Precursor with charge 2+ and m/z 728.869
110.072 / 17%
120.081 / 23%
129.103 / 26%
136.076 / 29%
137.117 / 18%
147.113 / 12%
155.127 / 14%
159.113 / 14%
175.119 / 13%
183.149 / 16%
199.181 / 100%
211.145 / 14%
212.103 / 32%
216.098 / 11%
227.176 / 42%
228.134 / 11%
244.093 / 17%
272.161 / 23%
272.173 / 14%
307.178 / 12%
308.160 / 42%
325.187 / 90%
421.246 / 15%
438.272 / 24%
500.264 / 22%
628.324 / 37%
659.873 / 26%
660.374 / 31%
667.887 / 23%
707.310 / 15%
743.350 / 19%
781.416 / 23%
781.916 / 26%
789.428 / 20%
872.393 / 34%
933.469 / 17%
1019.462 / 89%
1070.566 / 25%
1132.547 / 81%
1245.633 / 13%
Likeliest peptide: NPILFEDQPMPR
ID confidence: confident, 99%
Modified residues: none | Share of listed intensity explained: 67% | Backbone bonds with an ion: 9 of 11 | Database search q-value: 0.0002 | From protein: RNA-binding protein NOB1 (Dmel\CG2972, Q9W2Y4) | Protein positions: 395-406 | Organism: Drosophila melanogaster
Fragment assignments:
| m/z | ion |
|---|---|
| 120.081 | imm(F) |
| 175.119 | y(1)+ |
| 183.149 | internal-PI-CO |
| 199.181 | internal-IL-CO |
| 211.145 | internal-PI |
| 212.103 | b(2)+ |
| 216.098 | internal-DQ-CO |
| 227.176 | internal-IL |
| 244.093 | internal-DQ |
| 272.173 | y(2)+ |
| 307.178 | b(3)-H2O+ |
| 308.160 | b(3)-NH3+ |
| 325.187 | b(3)+ |
| 421.246 | b(4)-NH3+ |
| 438.272 | b(4)+ |
| 500.264 | y(4)+ |
| 628.324 | y(5)+ |
| 743.350 | y(6)+ |
| 872.393 | y(7)+ |
| 1019.462 | y(8)+ |
| 1132.547 | y(9)+ |
| 1245.633 | y(10)+ |

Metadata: Sample from Drosophila melanogaster. Proteins were proteolysed with trypsin. Mass spectrometer Q Exactive Plus, fragmentation HCD.